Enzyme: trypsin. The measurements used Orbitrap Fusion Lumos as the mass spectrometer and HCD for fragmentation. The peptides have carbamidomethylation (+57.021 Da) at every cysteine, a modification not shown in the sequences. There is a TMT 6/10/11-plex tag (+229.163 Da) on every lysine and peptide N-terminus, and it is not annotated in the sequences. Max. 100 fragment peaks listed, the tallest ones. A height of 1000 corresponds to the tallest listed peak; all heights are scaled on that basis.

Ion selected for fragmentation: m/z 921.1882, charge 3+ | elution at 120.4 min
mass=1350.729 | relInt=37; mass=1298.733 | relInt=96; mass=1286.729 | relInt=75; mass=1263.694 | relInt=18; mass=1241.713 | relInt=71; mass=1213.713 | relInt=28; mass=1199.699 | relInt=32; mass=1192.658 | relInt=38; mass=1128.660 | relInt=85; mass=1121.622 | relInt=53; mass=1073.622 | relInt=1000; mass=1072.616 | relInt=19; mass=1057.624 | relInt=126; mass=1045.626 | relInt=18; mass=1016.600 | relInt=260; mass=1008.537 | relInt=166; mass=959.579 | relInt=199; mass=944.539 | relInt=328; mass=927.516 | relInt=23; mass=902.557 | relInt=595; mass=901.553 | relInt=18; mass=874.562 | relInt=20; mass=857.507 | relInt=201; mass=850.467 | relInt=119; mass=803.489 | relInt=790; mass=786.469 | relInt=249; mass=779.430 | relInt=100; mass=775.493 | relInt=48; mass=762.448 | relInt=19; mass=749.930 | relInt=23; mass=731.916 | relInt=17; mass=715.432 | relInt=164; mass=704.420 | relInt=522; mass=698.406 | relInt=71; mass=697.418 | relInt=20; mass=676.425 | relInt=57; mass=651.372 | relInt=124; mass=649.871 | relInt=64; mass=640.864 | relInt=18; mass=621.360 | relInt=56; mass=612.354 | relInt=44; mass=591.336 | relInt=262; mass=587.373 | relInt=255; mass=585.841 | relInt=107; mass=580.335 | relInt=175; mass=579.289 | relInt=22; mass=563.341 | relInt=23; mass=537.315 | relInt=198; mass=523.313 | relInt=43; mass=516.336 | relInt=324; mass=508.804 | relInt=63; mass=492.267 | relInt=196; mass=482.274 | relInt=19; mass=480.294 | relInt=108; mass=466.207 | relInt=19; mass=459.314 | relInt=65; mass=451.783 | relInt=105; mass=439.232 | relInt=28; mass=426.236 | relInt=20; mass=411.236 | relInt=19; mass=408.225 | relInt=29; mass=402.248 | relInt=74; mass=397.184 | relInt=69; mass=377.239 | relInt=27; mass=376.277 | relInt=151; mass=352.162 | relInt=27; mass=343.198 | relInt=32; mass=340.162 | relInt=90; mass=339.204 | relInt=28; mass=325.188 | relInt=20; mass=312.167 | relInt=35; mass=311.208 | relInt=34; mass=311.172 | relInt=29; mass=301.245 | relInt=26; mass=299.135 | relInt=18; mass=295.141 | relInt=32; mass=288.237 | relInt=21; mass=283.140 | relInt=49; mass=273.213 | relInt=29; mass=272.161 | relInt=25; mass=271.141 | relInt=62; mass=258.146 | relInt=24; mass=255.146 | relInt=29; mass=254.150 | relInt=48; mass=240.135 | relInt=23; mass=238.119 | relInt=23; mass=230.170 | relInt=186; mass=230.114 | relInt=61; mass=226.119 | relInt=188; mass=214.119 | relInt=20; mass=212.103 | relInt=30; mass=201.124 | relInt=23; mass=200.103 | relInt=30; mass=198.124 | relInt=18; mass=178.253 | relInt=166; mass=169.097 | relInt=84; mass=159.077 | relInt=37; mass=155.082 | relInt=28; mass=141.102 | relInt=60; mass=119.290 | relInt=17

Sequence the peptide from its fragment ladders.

Precursor m/z 921.1882 at 3+ works out to 2760.543 Da neutral mass.

The y series is read from the C-terminus and starts from water plus a proton (19.018):
y1 376.277: +357.259 = K(+229.16)
y2 523.313: +147.036 = M(+15.99)
y3 580.335: +57.022 = G
y4 651.372: +71.037 = A
y5 779.430: +128.058 = Q
y6 850.467: +71.037 = A
y8 1008.537: +158.070 = a gap (could be A + S, or G + T, in either order)
y9 1121.622: +113.085 = L/I
y10 1192.658: +71.036 = A
y11 1263.694: +71.036 = A
y12 1350.729: +87.035 = S
The gap from the last y ion to the whole peptide (MH+) is 1410.82, which corresponds to an unresolved gap

Starting from a proton (1.007), the b series reads from the N-terminus:
b1 377.239: +376.232 = F with the terminal +229.16
b2 492.267: +115.028 = D
b3 591.336: +99.069 = V
b4 704.420: +113.084 = L/I
b5 803.489: +99.069 = V
b6 902.557: +99.068 = V
b7 959.579: +57.022 = G
b8 1016.600: +57.021 = G
b9 1073.622: +57.022 = G
b11 1241.713: +168.091 = a gap (could be A + P, in either order)
b12 1298.733: +57.020 = G

b 1298.733 plus y 1350.729 differs from the neutral mass plus two protons by 113.10 = L/I

These singly charged ions give only part of the sequence: FDVLVVGGG[168.091]GLSAAL[158.070]AQAGM[Oxidation]K. Leu and Ile weigh the same, so both are written L.

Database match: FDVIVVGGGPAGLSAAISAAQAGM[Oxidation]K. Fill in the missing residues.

168.091 = PA (calculated 168.090)
158.070 = SA (calculated 158.069)
The peptide's calculated mass is 2760.525 Da.

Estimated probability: 0.99
What each peak is: 141.10 internal-PA-CO | 155.08 internal-GP | 159.08 internal-SA | 169.10 internal-PA | 200.10 internal-AQ | 201.12 internal-LS | 212.10 internal-GGP | 214.12 internal-VGG | 226.12 internal-GPA | 230.11 internal-SAA | 230.17 intact tag | 240.14 internal-GLS-H2O | 254.15 internal-LSA-H2O | 258.15 internal-GLS | 271.14 internal-AAQ | 272.16 internal-LSA | 283.14 internal-GGPA | 339.20 internal-PAGL | 343.20 internal-LSAA | 376.28 y1+ | 377.24 b1+ | 426.24 internal-PAGLS | 459.31 y2-CH4SO+ | 492.27 b2+ | 516.34 y3-CH4SO+ | 523.31 y2+ | 563.34 a3+ | 580.34 y3+ | 587.37 y4-CH4SO+ | 591.34 b3+ | 651.37 y4+ | 676.43 a4+ | 704.42 b4+ | 715.43 y5-CH4SO+ | 775.49 a5+ | 779.43 y5+ | 786.47 y6-CH4SO+ | 803.49 b5+ | 850.47 y6+ | 857.51 y7-CH4SO+ | 874.56 a6+ | 902.56 b6+ | 944.54 y8-CH4SO+ | 959.58 b7+ | 1008.54 y8+ | 1016.60 b8+ | 1045.63 a9+ | 1057.62 y9-CH4SO+ | 1073.62 b9+ | 1121.62 y9+ | 1128.66 y10-CH4SO+ | 1192.66 y10+ | 1199.70 y11-CH4SO+ | 1213.71 a11+ | 1241.71 b11+ | 1263.69 y11+ | 1286.73 y12-CH4SO+ | 1298.73 b12+ | 1350.73 y12+